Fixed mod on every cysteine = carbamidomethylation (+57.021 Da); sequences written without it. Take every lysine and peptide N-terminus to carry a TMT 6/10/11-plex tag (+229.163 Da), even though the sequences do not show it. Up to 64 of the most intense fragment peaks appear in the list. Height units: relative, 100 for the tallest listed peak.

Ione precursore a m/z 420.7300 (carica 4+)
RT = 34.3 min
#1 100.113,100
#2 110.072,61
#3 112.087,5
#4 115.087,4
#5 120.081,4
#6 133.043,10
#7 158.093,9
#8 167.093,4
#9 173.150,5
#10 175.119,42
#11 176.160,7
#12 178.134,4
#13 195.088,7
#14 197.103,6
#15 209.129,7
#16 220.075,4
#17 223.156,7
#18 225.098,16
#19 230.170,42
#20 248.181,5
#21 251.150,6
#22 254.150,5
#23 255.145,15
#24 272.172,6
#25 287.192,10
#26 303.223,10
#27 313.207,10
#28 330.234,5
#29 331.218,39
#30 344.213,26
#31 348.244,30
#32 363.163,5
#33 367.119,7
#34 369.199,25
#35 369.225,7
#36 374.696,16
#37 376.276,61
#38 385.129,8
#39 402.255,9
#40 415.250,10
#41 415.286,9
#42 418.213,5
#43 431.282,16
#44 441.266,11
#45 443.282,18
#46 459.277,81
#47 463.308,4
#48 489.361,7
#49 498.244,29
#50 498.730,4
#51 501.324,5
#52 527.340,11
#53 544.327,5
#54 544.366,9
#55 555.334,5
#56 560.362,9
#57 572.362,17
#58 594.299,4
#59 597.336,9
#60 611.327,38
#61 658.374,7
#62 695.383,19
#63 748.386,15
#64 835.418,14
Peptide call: TQILCSHLEGHR
Chance of being right: 99%
Other contenders: none in contention
Formula: C68[13C]4H119N22[15N]O21S
Calculated monoisotopic mass: 1678.8776 Da
Precursor error: +7.9 ppm
Intensity explained: 56%
Cleavages seen: 9 of 11
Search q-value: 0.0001
Measured neutral mass: 1678.891 Da
Interpreted peaks: {"H immonium": 110.072, "R-NH3 immonium": 112.087, "C(cam) immonium": 133.043, "y_1-NH3": 158.093, "int. GH-CO": 167.093, "y_1": 175.119, "int. GH": 195.088, "int. SH-CO": 197.103, "int. HL-CO": 223.156, "int. SH": 225.098, "whole tag": 230.170, "int. HL": 251.150, "a_1": 303.223, "b_1": 331.218, "int. CSH-H2O": 367.119, "y_3": 369.199, "y_6²⁺": 374.696, "int. CSH": 385.129, "y_7²⁺": 418.213, "a_2": 431.282, "b_2-H2O": 441.266, "b_2": 459.277, "y_4": 498.244, "a_3": 544.366, "b_3-NH3": 555.334, "b_3": 572.362, "y_5-NH3": 594.299, "y_5": 611.327, "y_6": 748.386, "y_7": 835.418}

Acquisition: Organism of origin: Mus musculus. Cleavage enzyme: trypsin. For these measurements the instrument was Q Exactive HF.